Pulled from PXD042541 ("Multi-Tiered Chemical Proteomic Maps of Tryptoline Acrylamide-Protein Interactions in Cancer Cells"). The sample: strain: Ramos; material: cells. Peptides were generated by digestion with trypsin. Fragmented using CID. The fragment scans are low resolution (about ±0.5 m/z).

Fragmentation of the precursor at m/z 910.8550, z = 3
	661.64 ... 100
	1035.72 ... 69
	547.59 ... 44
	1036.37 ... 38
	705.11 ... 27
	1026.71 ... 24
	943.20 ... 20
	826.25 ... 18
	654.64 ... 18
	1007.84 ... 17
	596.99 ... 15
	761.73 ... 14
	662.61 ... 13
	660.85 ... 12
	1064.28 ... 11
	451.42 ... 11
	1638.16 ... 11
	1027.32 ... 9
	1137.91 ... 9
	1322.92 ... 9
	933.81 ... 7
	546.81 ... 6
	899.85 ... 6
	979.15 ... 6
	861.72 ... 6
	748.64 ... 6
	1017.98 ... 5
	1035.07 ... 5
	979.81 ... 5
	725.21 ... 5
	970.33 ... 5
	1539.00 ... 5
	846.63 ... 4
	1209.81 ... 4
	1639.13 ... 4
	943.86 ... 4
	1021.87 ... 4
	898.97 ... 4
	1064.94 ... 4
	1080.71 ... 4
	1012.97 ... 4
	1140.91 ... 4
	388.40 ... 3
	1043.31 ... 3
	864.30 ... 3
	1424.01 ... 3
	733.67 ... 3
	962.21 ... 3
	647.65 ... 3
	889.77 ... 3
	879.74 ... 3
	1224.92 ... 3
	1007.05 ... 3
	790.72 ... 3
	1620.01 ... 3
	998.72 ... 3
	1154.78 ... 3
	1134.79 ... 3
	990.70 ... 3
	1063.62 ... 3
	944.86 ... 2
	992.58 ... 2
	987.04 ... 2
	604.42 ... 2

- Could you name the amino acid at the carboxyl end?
  Lysine, K.

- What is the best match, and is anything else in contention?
  LDDLFLESFEITDVK(+304.21)PLK(+304.21), 99%

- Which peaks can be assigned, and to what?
  661.64 (y3), 1035.72 (b15^2), 547.59 (y4^2 or y2-NH3), 705.11 (y7^2), 1026.71 (b15-H2O^2), 943.20 (y11^2), 826.25 (y9^2), 654.64 (y6^2), 1007.84 (y12^2), 662.61 (y3 M+1), 1064.28 (y13^2), 451.42 (y1), 1638.16 (b14), 1137.91 (y14^2), 1322.92 (b11), 933.81 (b8), 899.85 (y10^2), 1539.00 (b13), 846.63 (b7), 1209.81 (b10), 1639.13 (b14 M+1), 1080.71 (b9), 1140.91 (b17^2), 1424.01 (b12), 1620.01 (b14-H2O), 604.42 (b5)

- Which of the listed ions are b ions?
  b5, b7, b8, b9, b10, b11, b12, b13, b14, b15 and b17.

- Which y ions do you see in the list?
  y1, y3, y6, y7, y9, y10, y11, y12, y13 and y14.

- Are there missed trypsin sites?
  No.